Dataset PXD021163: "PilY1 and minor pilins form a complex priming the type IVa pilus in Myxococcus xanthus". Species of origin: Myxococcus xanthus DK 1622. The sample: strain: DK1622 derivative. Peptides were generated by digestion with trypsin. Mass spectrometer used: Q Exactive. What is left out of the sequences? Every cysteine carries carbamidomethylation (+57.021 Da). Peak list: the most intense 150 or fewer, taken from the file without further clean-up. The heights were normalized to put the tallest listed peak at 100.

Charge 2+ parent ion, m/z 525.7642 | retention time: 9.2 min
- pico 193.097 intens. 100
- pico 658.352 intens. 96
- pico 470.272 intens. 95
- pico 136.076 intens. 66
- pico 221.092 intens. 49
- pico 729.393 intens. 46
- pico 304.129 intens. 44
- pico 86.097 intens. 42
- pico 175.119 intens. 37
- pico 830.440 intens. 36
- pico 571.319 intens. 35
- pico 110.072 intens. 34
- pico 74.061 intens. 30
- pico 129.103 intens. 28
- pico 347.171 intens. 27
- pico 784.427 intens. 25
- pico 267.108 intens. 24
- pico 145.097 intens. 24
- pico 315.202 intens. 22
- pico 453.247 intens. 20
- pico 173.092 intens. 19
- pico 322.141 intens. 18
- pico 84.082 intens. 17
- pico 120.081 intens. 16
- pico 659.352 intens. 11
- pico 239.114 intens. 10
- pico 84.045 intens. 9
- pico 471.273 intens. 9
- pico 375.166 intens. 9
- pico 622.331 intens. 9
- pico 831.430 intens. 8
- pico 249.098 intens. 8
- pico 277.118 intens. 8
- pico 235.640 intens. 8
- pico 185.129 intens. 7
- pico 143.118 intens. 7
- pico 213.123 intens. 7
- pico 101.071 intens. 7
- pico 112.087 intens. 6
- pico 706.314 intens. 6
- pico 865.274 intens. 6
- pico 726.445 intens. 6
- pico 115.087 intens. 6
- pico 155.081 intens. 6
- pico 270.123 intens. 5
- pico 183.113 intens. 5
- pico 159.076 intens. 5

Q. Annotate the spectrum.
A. 175.119 y1, 470.272 y4, 571.319 y5, 658.352 y6, 729.393 y7, 830.440 y8, 221.092 b2, 322.141 b3, 453.247 y4-NH3, 304.129 b3-H2O, 375.166 b4-H2O, 193.097 a2, 145.097 internal TA-CO, 155.081 internal TA-H2O, 159.076 internal AS, 173.092 internal TA, 74.061 imm T, 112.087 imm R-NH3, 136.076 imm Y, 471.273 y4 M+1, 659.352 y6 M+1

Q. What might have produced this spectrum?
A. GYTASTPPTR (99%)

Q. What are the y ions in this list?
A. y1, y4, y5, y6, y7 and y8.

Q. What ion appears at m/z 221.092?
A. m/z 221.092: b2, the first 2 residues (GY), charge 1+.

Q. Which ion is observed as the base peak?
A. For m/z 193.097, the assignment is a2: the first 2 residues (GY), charge 1+, minus CO.